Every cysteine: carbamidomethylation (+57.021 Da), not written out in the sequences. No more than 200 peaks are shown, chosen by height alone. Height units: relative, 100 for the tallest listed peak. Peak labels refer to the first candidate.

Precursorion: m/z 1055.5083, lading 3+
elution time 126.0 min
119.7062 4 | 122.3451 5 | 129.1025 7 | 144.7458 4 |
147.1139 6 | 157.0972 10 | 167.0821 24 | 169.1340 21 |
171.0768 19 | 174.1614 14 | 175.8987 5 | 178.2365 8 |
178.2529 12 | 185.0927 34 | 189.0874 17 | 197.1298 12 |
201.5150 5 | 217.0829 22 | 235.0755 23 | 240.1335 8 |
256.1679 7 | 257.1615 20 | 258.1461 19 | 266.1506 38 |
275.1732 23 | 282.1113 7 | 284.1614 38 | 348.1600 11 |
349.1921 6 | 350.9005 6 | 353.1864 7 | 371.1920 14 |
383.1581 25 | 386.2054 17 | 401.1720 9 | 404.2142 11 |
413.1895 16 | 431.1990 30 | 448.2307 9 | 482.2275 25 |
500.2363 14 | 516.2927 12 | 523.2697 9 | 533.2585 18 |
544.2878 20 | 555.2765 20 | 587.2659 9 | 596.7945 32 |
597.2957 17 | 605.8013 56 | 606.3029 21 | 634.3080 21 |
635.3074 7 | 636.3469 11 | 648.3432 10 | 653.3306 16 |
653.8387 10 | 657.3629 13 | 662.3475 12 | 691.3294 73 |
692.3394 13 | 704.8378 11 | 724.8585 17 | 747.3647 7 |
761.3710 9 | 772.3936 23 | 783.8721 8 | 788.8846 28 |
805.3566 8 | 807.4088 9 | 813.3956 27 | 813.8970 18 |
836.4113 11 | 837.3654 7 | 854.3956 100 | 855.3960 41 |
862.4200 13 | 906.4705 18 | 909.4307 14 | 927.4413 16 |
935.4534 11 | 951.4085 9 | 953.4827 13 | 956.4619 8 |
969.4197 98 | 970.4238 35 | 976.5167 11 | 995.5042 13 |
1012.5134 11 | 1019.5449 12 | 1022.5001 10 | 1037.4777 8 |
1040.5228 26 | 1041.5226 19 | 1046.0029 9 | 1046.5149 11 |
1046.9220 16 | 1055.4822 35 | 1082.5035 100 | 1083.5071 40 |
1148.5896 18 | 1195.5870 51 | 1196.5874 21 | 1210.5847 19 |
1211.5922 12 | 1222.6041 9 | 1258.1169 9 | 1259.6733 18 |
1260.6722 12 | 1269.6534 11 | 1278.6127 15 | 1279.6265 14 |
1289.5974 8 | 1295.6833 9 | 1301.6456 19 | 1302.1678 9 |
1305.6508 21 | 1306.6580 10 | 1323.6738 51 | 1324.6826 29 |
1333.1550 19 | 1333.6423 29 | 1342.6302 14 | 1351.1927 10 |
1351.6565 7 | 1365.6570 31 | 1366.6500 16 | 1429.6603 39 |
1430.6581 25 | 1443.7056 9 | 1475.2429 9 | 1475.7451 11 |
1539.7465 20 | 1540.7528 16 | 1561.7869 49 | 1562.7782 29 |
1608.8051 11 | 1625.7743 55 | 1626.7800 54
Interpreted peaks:
129.10,y1-H2O
147.11,y1
157.10,VG internal
167.08,PS-H2O internal
169.13,PV-CO internal
185.09,PS internal
189.09,a2
197.13,PV internal
217.08,b2
235.08,SM(ox) internal
257.16,y2-H2O
258.15,y2-NH3
266.15,PSV-H2O internal
275.17,y2
284.16,PSV internal
348.16,SM(ox)I internal
371.19,PSVS internal
383.16,b4-H2O
386.21,y3-H2O
401.17,b4
404.21,y3
431.20,PVSM(ox) internal
482.23,b5-H2O
500.24,b5
533.26,y4
587.27,b6
634.31,y5
635.31,y5 isotope
657.36,PVSM(ox)II internal
691.33,y6
704.84,b14-H2O++
761.37,b15-H2O++
805.36,b8
813.40,y14++
813.90,y14++ isotope
837.37,y7-NH3
854.40,y7
855.40,y7 isotope
951.41,y8-H2O
969.42,y8
970.42,y8 isotope
1046.00,y18++
1082.50,y9
1083.51,y9 isotope
1195.59,y10
1196.59,y10 isotope
1333.16,y24++
1342.63,y11
1365.66,y12-CH4SO
1366.65,y12-CH4SO isotope
1429.66,y12
1430.66,y12 isotope
1539.75,b15
1540.75,b15 isotope
1561.79,y14-CH4SO
1562.78,y14-CH4SO isotope
1625.77,y14
1626.78,y14 isotope
Peptide call: TDPSVSAM(ox)VGIHNTLPVSM(ox)IIDYGTEEQK
Posterior probability: 0.99
Other possibilities: none found
Mods: oxidation on M8 and oxidation on M19
Chemical formula: C135H218N34O49S2
Error: -0.7 ppm
Intensity explained: 58%
Bond coverage: 19 of 28
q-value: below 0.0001
Observed mass: 3163.503 Da

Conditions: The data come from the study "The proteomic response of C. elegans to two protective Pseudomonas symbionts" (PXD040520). The sample was obtained from Caenorhabditis elegans. Sample details: material: whole body; genotype: wild type; treatment: Escherichia coli OP50 (control); time: 12 h post L4 (young adult); medium: peptone-free medium plates. Proteins were subjected to digestion with trypsin. How were the spectra acquired? On Orbitrap Fusion Lumos, using HCD.